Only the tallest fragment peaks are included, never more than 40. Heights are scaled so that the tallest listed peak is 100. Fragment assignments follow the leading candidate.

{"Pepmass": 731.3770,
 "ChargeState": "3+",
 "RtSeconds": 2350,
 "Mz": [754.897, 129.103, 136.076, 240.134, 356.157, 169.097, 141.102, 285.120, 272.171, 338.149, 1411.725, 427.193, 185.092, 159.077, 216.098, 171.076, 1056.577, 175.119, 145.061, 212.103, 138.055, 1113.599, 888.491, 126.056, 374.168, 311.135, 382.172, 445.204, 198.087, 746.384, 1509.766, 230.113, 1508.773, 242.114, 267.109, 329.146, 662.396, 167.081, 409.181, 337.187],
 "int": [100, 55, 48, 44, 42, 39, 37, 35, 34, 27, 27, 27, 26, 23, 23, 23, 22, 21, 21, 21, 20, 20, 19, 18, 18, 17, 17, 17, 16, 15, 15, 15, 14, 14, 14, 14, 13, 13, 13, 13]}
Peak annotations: 175.119 (y1 +R) | 272.171 (y2 +P) | 662.396 (y5 +KYV) | 888.491 (y7 +PE) | 1056.577 (y9 +PA) | 1113.599 (y10 +G) | 1411.725 (y13 +PSN) | 1508.773 (y14 +P) | 754.897 (y14^2) | 145.061 (b2 +SG) | 216.098 (b3 +A) | 374.168 (b5 +SA) | 445.204 (b6 +A) | 746.384 (y14-NH3^2) | 198.087 (b3-H2O) | 285.120 (b4-H2O) | 356.157 (b5-H2O) | 427.193 (b6-H2O) | 141.102 (internal AP-CO) | 159.077 (internal AS) | 167.081 (internal PS-H2O) | 169.097 (internal AP) | 185.092 (internal PS) | 212.103 (internal ASA-H2O) | 230.113 (internal ASA) | 240.134 (internal AAP) | 337.187 (internal PAAP) | 136.076 (imm(Y)) | 1509.766 (y14 13C)
Peptide matches:
1. SGASAAPAAPPSNGPAPEKYVPR (99%)
Chemical formula: C96H150N28O31
Calculated mass: 2191.1022 Da
Precursor mass error: +3.2 ppm
Backbone bonds with an ion: 12 of 22
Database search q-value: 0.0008

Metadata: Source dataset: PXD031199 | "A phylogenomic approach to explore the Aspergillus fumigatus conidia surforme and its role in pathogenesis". Sample conditions: material: conidial surface peptides (trypsin shaving); medium: potato dextrose agar. Peptides were produced with trypsin as the protease. The instrument was Q Exactive HF.